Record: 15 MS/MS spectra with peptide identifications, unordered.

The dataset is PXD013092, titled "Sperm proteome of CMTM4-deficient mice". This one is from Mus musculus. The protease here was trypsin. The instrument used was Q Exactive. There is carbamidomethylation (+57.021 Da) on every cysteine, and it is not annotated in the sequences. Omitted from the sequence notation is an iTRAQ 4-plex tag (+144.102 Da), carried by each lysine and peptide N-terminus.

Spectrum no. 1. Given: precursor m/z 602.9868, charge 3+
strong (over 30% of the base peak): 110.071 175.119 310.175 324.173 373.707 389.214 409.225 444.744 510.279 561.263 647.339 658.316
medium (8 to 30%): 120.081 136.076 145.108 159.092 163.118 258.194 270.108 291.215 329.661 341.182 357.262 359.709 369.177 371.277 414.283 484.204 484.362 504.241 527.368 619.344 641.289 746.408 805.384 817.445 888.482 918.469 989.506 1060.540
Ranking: {"HLDHVAALFPGDVDR as its M+1 isotope": "confident, 98%"}
PTMs: only the fixed ones
Monoisotopic mass: 1804.9342 Da
Explained intensity: 82%
Backbone bonds with an ion: 11 of 14
Ions assigned: {"110.071": "Imm-H", "120.081": "Imm-F", "145.108": "cleaved tag", "175.119": "y(1)", "270.108": "internal PGD", "324.173": "b(4)^2", "329.661": "y(6)^2", "369.177": "internal PGDV", "373.707": "b(5)^2", "389.214": "y(3)", "409.225": "b(6)^2", "444.744": "b(7)^2", "484.204": "internal PGDVD", "504.241": "y(4)", "510.279": "b(3)", "561.263": "y(5)", "619.344": "a(4)", "641.289": "y(6)-NH3", "647.339": "b(4)", "658.316": "y(6)", "746.408": "b(5)", "805.384": "y(7)", "817.445": "b(6)", "888.482": "b(7)", "918.469": "y(8)", "989.506": "y(9)", "1060.540": "y(10)"}

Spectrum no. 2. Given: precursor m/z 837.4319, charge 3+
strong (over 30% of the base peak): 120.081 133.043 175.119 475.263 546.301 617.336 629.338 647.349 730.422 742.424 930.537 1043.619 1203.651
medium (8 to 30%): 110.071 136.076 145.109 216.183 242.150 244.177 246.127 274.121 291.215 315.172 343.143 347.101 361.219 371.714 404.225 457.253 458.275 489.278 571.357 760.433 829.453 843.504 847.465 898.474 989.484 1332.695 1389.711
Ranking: {"ATSAATLSCLGECLSLLQQSVR as its M+1 isotope": "confident, 99%"}
PTMs: only the fixed ones
Monoisotopic mass: 2508.2798 Da
Explained intensity: 82%
Backbone bonds with an ion: 17 of 21
Ions assigned: {"133.043": "Imm-C(cam)", "145.109": "cleaved tag", "175.119": "y(1)", "242.150": "internal LQ", "246.127": "internal CL-CO", "274.121": "internal CL", "347.101": "internal GEC", "361.219": "y(3)", "404.225": "b(3)", "457.253": "b(4)-H2O", "475.263": "b(4)", "489.278": "y(4)", "546.301": "b(5)", "617.336": "y(5)", "629.338": "b(6)-H2O", "647.349": "b(6)", "730.422": "y(6)", "742.424": "b(7)-H2O", "760.433": "b(7)", "829.453": "b(8)-H2O", "843.504": "y(7)", "847.465": "b(8)", "930.537": "y(8)", "989.484": "b(9)-H2O", "1043.619": "y(9)", "1203.651": "y(10)", "1332.695": "y(11)", "1389.711": "y(12)"}

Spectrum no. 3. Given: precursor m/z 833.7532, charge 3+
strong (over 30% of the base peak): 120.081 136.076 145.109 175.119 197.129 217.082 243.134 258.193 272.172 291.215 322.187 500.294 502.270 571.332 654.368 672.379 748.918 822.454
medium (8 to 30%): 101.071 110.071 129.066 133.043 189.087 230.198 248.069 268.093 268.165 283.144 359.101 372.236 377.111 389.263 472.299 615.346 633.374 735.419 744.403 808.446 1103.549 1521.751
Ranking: {"LNQATVTSNRPGLFYGQCSEI": "probable, 90%"}
PTMs: only the fixed ones
Monoisotopic mass: 2498.2346 Da
Explained intensity: 53%
Backbone bonds with an ion: 7 of 20
Ions assigned: {"101.071": "Imm-Q", "120.081": "Imm-F", "133.043": "Imm-C(cam)", "136.076": "Imm-Y", "145.109": "cleaved tag", "230.198": "a(1)", "243.134": "y(2)-H2O", "258.193": "b(1)", "268.165": "internal PGL", "359.101": "internal CSE-H2O", "372.236": "b(2)", "377.111": "internal CSE", "472.299": "a(3)", "500.294": "b(3)", "571.332": "b(4)", "654.368": "b(5)-H2O", "672.379": "b(5)", "748.918": "b(13)^2", "822.454": "b(14)^2"}

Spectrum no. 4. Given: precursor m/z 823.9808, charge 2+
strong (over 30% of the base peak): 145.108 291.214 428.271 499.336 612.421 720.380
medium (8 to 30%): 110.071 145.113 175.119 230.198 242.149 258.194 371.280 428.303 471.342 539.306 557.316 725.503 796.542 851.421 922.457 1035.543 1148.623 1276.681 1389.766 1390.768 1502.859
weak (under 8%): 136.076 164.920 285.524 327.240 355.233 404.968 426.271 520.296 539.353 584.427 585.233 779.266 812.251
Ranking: {"ILGALIAMYEHK": "confident, 99%"}
PTMs: only the fixed ones
Monoisotopic mass: 1645.9469 Da
Explained intensity: 86%
Backbone bonds with an ion: 11 of 11
Ions assigned: {"110.071": "Imm-H", "136.076": "Imm-Y", "145.108": "cleaved tag", "230.198": "a(1)", "242.149": "internal LGA", "258.194": "b(1)", "291.214": "y(1)", "355.233": "internal LGAL", "371.280": "b(2)", "428.271": "y(2)", "428.303": "b(3)", "471.342": "a(4)", "499.336": "b(4)", "539.306": "y(3)-H2O", "557.316": "y(3)", "584.427": "a(5)", "612.421": "b(5)", "720.380": "y(4)", "725.503": "b(6)", "796.542": "b(7)", "851.421": "y(5)", "922.457": "y(6)", "1035.543": "y(7)", "1148.623": "y(8)", "1276.681": "y(10)", "1389.766": "y(11)", "1390.768": "y(11)+i"}

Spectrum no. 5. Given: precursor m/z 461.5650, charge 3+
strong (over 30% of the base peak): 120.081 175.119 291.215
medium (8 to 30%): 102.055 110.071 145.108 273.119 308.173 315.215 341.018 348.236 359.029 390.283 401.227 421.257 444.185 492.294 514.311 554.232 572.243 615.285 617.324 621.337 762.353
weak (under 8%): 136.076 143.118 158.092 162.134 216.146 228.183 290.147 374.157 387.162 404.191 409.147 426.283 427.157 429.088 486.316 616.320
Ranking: {"YLAEFAT(-18.01)GNDR": "probable, 85%", "none of these": "unlikely, 15%"}
PTMs: dehydration on T7
Monoisotopic mass: 1381.6748 Da
Explained intensity: 48%
Backbone bonds with an ion: 8 of 10
Ions assigned: {"102.055": "Imm-E", "120.081": "Imm-F", "136.076": "Imm-Y", "145.108": "cleaved tag", "158.092": "y(1)-NH3", "175.119": "y(1)", "273.119": "y(2)-NH3", "290.147": "y(2)", "308.173": "b(1)", "387.162": "y(3)-NH3", "404.191": "y(3)", "421.257": "b(2)", "444.185": "y(4)-NH3", "492.294": "b(3)", "615.285": "y(6)", "621.337": "b(4)", "762.353": "y(7)"}

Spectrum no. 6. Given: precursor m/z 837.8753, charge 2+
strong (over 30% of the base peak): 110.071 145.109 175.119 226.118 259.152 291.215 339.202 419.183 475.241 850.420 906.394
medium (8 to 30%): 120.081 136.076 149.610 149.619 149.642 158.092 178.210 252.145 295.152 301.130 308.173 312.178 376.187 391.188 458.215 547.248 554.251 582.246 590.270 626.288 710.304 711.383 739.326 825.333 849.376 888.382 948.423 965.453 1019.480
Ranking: {"NCYQN(+0.98)FLDYHR": "confident, 99%"}
PTMs: deamidation on N5
Monoisotopic mass: 1673.7378 Da
Explained intensity: 66%
Backbone bonds with an ion: 9 of 10
Ions assigned: {"110.071": "Imm-H", "120.081": "Imm-F", "136.076": "Imm-Y", "145.109": "cleaved tag", "158.092": "y(1)-NH3", "175.119": "y(1)", "259.152": "b(1)", "295.152": "y(2)-NH3", "301.130": "internal YH", "312.178": "y(2)", "376.187": "internal N(+0.98)FL", "391.188": "a(2)", "419.183": "b(2)", "458.215": "y(3)-NH3", "475.241": "y(3)", "554.251": "a(3)", "582.246": "b(3)", "590.270": "y(4)", "710.304": "b(4)", "825.333": "b(5)", "850.420": "y(6)", "948.423": "y(7)-NH3", "965.453": "y(7)"}

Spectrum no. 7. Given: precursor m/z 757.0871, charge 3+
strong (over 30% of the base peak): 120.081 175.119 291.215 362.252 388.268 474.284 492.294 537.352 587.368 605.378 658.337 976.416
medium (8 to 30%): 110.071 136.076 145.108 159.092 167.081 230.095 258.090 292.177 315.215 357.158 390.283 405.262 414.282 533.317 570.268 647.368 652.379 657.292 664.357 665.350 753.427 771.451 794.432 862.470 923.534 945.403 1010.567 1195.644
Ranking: {"FLSIPCVLGQSGITDFVK": "confident, 99%"}
PTMs: only the fixed ones
Monoisotopic mass: 2268.2432 Da
Explained intensity: 56%
Backbone bonds with an ion: 13 of 17
Ions assigned: {"120.081": "Imm-F", "145.108": "cleaved tag", "230.095": "internal PC-CO", "258.090": "internal PC", "291.215": "y(1)", "292.177": "b(1)", "357.158": "internal PCV", "390.283": "y(2)", "405.262": "b(2)", "474.284": "b(3)-H2O", "492.294": "b(3)", "537.352": "y(3)", "587.368": "b(4)-H2O", "605.378": "b(4)", "652.379": "y(4)", "753.427": "y(5)", "862.470": "b(6)", "923.534": "y(7)", "1010.567": "y(8)", "1195.644": "y(10)"}

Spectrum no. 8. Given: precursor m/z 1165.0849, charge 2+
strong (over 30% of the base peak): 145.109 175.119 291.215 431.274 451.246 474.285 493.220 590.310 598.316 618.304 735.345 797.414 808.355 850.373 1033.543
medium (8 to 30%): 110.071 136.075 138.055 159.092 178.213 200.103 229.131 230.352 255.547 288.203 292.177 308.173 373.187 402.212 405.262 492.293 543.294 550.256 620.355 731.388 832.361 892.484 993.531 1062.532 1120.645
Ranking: {"STCLEDLVWSPVAQFCK as its M+1 isotope": "confident, 99%"}
PTMs: only the fixed ones
Monoisotopic mass: 2327.1534 Da
Explained intensity: 46%
Backbone bonds with an ion: 9 of 16
Ions assigned: {"145.109": "cleaved tag", "159.092": "Imm-W", "291.215": "y(1)", "373.187": "internal VWS", "451.246": "y(2)", "493.220": "b(3)", "543.294": "internal PVAQF", "598.316": "y(3)", "731.388": "y(11)-NH3^2", "735.345": "b(5)", "797.414": "y(5)", "832.361": "b(6)-H2O", "850.373": "b(6)", "993.531": "y(7)", "1062.532": "b(8)"}

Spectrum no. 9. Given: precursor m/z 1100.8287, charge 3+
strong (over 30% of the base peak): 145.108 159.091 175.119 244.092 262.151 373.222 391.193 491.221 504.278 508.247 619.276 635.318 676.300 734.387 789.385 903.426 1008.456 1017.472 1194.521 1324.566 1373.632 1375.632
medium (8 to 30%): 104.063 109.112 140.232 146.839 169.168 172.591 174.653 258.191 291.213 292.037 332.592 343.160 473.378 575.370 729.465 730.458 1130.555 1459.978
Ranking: {"WCQGINNLQDVWETSEGECNVMLESR as its M+2 isotope": "confident, 99%"}
PTMs: only the fixed ones
Monoisotopic mass: 3297.4611 Da
Explained intensity: 65%
Backbone bonds with an ion: 16 of 25
Ions assigned: {"145.108": "cleaved tag", "159.091": "Imm-W", "175.119": "y(1)", "244.092": "internal QD", "262.151": "y(2)", "343.160": "internal QDV", "391.193": "y(3)", "491.221": "b(2)", "504.278": "y(4)", "619.276": "b(3)", "635.318": "y(5)", "676.300": "b(4)", "734.387": "y(6)", "789.385": "b(5)", "903.426": "b(6)", "1008.456": "y(8)", "1017.472": "b(7)", "1130.555": "b(8)", "1194.521": "y(10)", "1373.632": "b(10)"}

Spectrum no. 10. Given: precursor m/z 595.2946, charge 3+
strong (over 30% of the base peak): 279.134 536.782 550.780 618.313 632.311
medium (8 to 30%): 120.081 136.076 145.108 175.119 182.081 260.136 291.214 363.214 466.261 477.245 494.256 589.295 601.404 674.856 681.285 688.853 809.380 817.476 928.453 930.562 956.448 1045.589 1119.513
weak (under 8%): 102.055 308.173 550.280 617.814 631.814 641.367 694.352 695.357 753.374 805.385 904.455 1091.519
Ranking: {"YEEDKFYLEPY": "confident, 99%"}
PTMs: only the fixed ones
Monoisotopic mass: 1782.8596 Da
Explained intensity: 51%
Backbone bonds with an ion: 8 of 10
Ions assigned: {"102.055": "Imm-E", "120.081": "Imm-F", "136.076": "Imm-Y", "145.108": "cleaved tag", "182.081": "y(1)", "279.134": "y(2)", "308.173": "b(1)", "477.245": "b(5)^2", "550.780": "b(6)^2", "589.295": "precursor-H2O^3", "632.311": "b(7)^2", "681.285": "b(4)", "688.853": "b(8)^2", "753.374": "b(9)^2"}

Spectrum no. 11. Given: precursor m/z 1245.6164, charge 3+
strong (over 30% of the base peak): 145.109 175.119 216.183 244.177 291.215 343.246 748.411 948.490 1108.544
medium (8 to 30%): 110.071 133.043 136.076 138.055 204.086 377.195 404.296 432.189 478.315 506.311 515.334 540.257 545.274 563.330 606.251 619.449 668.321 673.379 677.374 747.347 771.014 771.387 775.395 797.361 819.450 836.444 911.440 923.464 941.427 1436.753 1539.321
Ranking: {"VVYGGGAAEISCALAVSQEADKCPTLEQYAMR as its M+2 isotope": "probable, 90%"}
PTMs: only the fixed ones
Monoisotopic mass: 3731.8201 Da
Explained intensity: 66%
Backbone bonds with an ion: 14 of 31
Ions assigned: {"133.043": "Imm-C(cam)", "136.076": "Imm-Y", "145.109": "cleaved tag", "175.119": "y(1)", "216.183": "a(1)", "244.177": "b(1)", "343.246": "b(2)", "377.195": "y(3)", "432.189": "internal ISCA", "478.315": "a(3)", "506.311": "b(3)", "540.257": "y(4)", "563.330": "b(4)", "668.321": "y(5)", "677.374": "b(6)", "748.411": "b(7)", "797.361": "y(6)", "819.450": "b(8)", "948.490": "b(9)", "1108.544": "y(9)"}

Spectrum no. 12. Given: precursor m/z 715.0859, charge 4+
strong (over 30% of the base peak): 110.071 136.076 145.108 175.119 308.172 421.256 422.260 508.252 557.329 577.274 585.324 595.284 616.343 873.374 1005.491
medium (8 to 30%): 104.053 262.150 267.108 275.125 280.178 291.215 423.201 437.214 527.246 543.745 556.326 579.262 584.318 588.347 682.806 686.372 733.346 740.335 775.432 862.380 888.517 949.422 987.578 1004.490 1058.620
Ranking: {"YEASYDMSDSGKLESLQHHEEL as its M+1 isotope": "probable, 90%"}
PTMs: only the fixed ones
Monoisotopic mass: 2855.3163 Da
Explained intensity: 53%
Backbone bonds with an ion: 6 of 21
Ions assigned: {"104.053": "Imm-M", "110.071": "Imm-H", "136.076": "Imm-Y", "145.108": "cleaved tag", "267.108": "internal HE", "275.125": "internal HH", "280.178": "a(1)", "308.172": "b(1)", "437.214": "b(2)", "508.252": "b(3)", "527.246": "y(4)", "577.274": "b(4)-H2O", "595.284": "b(4)", "740.335": "b(5)-H2O", "873.374": "b(6)"}

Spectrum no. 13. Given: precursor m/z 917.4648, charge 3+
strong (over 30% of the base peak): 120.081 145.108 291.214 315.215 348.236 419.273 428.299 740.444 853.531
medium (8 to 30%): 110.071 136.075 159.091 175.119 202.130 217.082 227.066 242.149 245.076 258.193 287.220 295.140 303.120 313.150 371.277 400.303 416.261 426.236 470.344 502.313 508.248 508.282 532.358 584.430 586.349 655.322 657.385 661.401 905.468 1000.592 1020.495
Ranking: {"GIIPTNLFLQDEDEDEDELAGK as its M+1 isotope": "confident, 98%"}
PTMs: only the fixed ones
Monoisotopic mass: 2748.3585 Da
Explained intensity: 72%
Backbone bonds with an ion: 13 of 21
Ions assigned: {"120.081": "Imm-F", "145.108": "cleaved tag", "202.130": "b(1)", "217.082": "internal DE-CO", "227.066": "internal DE-H2O", "242.149": "internal LQ", "245.076": "internal DE", "287.220": "a(2)", "291.214": "y(1)", "295.140": "internal PTN-H2O", "313.150": "internal PTN", "315.215": "b(2)", "348.236": "y(2)", "400.303": "a(3)", "419.273": "y(3)", "426.236": "internal IPTN", "428.299": "b(3)", "532.358": "y(4)", "661.401": "y(5)", "740.444": "b(6)", "853.531": "b(7)", "905.468": "y(7)", "1000.592": "b(8)", "1020.495": "y(8)"}

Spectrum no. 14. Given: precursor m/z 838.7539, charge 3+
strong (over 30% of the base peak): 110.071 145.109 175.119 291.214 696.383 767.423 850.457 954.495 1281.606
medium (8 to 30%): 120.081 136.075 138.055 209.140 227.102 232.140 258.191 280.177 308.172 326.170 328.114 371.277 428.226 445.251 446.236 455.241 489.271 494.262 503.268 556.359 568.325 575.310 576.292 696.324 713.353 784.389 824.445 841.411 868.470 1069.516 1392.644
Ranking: {"YFLQATHVQPDDIGAHMNVGR as its M+1 isotope": "confident, 99%"}
PTMs: only the fixed ones
Monoisotopic mass: 2512.2403 Da
Explained intensity: 79%
Backbone bonds with an ion: 17 of 20
Ions assigned: {"110.071": "Imm-H", "120.081": "Imm-F", "136.075": "Imm-Y", "145.109": "cleaved tag", "175.119": "y(1)", "232.140": "y(2)", "280.177": "a(1)", "308.172": "b(1)", "328.114": "internal PDD", "428.226": "y(4)-NH3", "445.251": "y(4)", "455.241": "b(2)", "494.262": "b(7)-H2O^2", "503.268": "b(7)^2", "568.325": "b(3)", "576.292": "y(5)", "696.324": "y(6)-NH3", "696.383": "b(4)", "713.353": "y(6)", "767.423": "b(5)", "784.389": "y(7)", "841.411": "y(8)", "850.457": "b(6)-H2O", "868.470": "b(6)", "954.495": "y(9)", "1069.516": "y(10)", "1281.606": "y(12)", "1392.644": "y(13)-NH3"}

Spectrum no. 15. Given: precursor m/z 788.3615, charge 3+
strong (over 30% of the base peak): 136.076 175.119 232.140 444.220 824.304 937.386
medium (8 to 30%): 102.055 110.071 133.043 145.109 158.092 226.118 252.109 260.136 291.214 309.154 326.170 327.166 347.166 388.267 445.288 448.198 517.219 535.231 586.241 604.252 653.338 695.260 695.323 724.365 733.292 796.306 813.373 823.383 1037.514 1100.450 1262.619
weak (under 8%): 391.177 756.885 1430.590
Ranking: {"DMGSCEIYPQTIQHNPN(+0.98)GR as its M+1 isotope": "probable, 90%"}
PTMs: deamidation on N17
Monoisotopic mass: 2361.0600 Da
Explained intensity: 83%
Backbone bonds with an ion: 15 of 18
Ions assigned: {"102.055": "Imm-E", "110.071": "Imm-H", "133.043": "Imm-C(cam)", "136.076": "Imm-Y", "145.109": "cleaved tag", "158.092": "y(1)-NH3", "175.119": "y(1)", "226.118": "internal PQ", "232.140": "y(2)", "252.109": "internal HN", "260.136": "b(1)", "309.154": "internal PQT-H2O", "327.166": "internal PQT", "347.166": "y(3)", "391.177": "b(2)", "444.220": "y(4)", "448.198": "b(3)", "517.219": "b(4)-H2O", "535.231": "b(4)", "695.260": "b(5)", "695.323": "y(6)", "796.306": "a(6)", "823.383": "y(7)", "824.304": "b(6)", "937.386": "b(7)", "1037.514": "y(9)", "1100.450": "b(8)", "1262.619": "y(11)"}